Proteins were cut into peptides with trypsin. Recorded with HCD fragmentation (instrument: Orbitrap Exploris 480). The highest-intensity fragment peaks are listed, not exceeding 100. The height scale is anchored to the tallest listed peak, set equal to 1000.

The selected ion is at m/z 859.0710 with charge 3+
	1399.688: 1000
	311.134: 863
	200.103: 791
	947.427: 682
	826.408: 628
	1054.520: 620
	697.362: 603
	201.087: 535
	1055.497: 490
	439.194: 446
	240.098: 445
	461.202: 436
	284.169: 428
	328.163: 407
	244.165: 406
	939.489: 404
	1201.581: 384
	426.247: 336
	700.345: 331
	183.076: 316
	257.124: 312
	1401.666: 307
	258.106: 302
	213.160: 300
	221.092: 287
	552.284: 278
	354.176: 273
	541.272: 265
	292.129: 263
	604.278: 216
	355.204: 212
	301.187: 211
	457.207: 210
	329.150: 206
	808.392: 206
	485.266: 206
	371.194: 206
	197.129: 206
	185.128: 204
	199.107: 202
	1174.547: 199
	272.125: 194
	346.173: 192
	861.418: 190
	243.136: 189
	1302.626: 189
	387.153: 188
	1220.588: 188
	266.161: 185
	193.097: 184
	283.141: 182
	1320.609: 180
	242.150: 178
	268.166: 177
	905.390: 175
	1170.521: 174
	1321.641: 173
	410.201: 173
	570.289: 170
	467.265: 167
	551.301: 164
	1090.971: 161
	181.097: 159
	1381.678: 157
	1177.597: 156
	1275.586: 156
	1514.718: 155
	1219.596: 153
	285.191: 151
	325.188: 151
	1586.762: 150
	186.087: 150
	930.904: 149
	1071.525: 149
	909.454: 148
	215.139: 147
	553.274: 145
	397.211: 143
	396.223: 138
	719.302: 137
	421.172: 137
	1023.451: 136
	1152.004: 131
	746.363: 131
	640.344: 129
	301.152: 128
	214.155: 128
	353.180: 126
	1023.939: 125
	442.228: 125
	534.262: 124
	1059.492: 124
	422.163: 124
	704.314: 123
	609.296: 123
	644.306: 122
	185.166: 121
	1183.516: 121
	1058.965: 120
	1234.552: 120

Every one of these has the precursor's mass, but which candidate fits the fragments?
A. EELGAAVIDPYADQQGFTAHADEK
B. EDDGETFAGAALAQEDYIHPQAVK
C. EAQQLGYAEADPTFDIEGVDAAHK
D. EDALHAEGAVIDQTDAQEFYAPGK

Option C. In terms of matched b and y ions, the counts are 0 for A, 0 for B, 19 for C and 2 for D.

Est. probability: 0.99
Identified fragments:
ion	m/z
b2-H2O+	183.076
b2+	201.087
int. DAA	258.106
y2-H2O+	266.161
int. AEA	272.125
y2+	284.169
int. GYA	292.129
a3+	301.152
b3-H2O+	311.134
int. AQQ	328.163
b3+	329.150
y3+	355.204
int. AEAD	387.153
int. GYAE	421.172
y4+	426.247
b4-H2O+	439.194
b4+	457.207
int. DPTF	461.202
y5+	541.272
b5-H2O+	552.284
b5+	570.289
b6-H2O+	609.296
y6+	640.344
y7+	697.362
y13++	700.345
y8-H2O+	808.392
y8+	826.408
b8+	861.418
y9+	939.489
y10+	1054.520
y11+	1201.581
y12+	1302.626
y13-H2O+	1381.678
y13+	1399.688
y14+	1514.718